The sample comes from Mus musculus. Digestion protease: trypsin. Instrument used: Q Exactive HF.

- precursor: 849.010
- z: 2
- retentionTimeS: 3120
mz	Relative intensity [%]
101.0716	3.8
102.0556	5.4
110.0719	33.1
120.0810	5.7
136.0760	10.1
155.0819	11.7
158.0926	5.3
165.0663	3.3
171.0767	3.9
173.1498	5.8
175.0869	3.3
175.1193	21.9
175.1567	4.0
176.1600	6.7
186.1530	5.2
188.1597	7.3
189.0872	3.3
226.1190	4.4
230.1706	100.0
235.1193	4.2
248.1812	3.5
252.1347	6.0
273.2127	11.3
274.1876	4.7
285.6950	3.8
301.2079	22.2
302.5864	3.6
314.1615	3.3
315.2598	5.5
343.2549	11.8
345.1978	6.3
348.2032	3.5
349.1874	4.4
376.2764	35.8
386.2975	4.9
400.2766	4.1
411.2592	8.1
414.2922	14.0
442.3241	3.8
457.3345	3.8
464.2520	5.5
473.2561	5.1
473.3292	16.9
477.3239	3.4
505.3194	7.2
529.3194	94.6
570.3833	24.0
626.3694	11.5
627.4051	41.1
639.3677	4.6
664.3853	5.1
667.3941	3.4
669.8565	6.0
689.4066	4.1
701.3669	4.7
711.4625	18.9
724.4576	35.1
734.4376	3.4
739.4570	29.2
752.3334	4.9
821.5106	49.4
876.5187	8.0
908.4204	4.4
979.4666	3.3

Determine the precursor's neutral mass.
The calculation (m/z − 1.00728) × 2 returns 1696.005 Da.

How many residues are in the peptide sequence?
A total of 12 residues.

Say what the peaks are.
mz,ion
376.28,y1 +K[TMT6plex]
473.33,y2 +P
570.38,y3 +P
627.41,y4 +G
724.46,y5 +P
821.51,y6 +P
411.26,y6^2+
301.21,b1 +[TMT6plex]-A
414.29,b2 +L
529.32,b3 +D
626.37,b4 +P
739.46,b5 +L
876.52,b6 +H
273.21,a1
386.30,a2
711.46,a5
155.08,int(PG)
235.12,int(HP)
252.13,int(PPG)
348.20,int(PLH)
349.19,int(PPGP)
110.07,H immonium
230.17,cleaved tag

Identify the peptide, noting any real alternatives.
[TMT6plex]-ALDPLHPPGPPK[TMT6plex]
Confidence in the match: fairly confident, 90%
Not ruled out: none in contention

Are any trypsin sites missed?
Zero missed sites.

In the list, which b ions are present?
b1, b2, b3, b4, b5 and b6.